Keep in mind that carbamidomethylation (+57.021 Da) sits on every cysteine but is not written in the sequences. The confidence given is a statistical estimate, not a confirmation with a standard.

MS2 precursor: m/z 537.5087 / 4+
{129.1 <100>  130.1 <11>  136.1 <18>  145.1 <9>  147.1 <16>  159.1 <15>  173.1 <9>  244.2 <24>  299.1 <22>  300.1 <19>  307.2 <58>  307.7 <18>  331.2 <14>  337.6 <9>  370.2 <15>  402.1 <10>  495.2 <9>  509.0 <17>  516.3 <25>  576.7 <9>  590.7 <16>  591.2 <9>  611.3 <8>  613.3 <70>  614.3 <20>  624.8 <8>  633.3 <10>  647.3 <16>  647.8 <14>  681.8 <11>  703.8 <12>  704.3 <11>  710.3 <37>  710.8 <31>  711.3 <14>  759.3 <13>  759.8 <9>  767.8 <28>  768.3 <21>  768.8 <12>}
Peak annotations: nothing assigned
Candidate sequences: none found

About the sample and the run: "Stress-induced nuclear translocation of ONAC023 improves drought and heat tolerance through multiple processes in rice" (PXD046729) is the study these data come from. The analysed material came from Oryza sativa. Seedlings crosslinked with EGS and formaldehyde, proteins extracted and immunoprecipitated with anti-FLAG magnetic beads, eluted, briefly run on SDS-PAGE, in-gel trypsin digestion; LC-MS/MS on Orbitrap Velos Pro. Recorded for this sample: strain: Zhonghua 11 (japonica); material: seedlings; extract: anti-FLAG immunoprecipitation, in-gel trypsin digest. Recorded on LTQ Orbitrap Velos. MS2 resolution: low (0.5 m/z tolerance).